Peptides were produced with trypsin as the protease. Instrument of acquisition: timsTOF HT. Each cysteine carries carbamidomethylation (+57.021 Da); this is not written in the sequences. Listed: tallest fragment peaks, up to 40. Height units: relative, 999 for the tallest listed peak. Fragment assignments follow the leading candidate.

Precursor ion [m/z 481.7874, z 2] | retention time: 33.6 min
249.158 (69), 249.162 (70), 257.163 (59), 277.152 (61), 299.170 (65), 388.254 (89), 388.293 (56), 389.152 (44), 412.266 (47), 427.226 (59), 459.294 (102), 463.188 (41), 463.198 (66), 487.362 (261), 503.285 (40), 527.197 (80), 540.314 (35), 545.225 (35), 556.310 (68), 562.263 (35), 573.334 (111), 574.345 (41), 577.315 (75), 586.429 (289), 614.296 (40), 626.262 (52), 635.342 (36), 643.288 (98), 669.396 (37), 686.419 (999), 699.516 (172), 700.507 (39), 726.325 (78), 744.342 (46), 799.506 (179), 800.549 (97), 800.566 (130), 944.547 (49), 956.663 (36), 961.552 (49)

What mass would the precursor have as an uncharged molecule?
961.560 Da = 2 × (m/z − 1.00728).

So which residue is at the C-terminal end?
It is lysine (K).

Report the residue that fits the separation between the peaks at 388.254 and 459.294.
The gap amounts to 71.040; the matching residue is alanine (A) at residue mass 71.037.

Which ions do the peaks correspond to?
{"388.25": "y3 +LQK", "459.29": "y4 +A", "573.33": "y5 +N", "686.42": "y6 +I", "799.51": "y7 +I", "277.15": "b2 +YI", "257.16": "y2-H2O", "556.31": "y5-NH3", "669.40": "y6-NH3", "249.16": "a2", "299.17": "int. INA", "427.23": "int. NALQ"}

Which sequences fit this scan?
YIINALQK - 0.99

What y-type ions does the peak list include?
y3, y4, y5, y6 and y7.

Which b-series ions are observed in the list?
b2.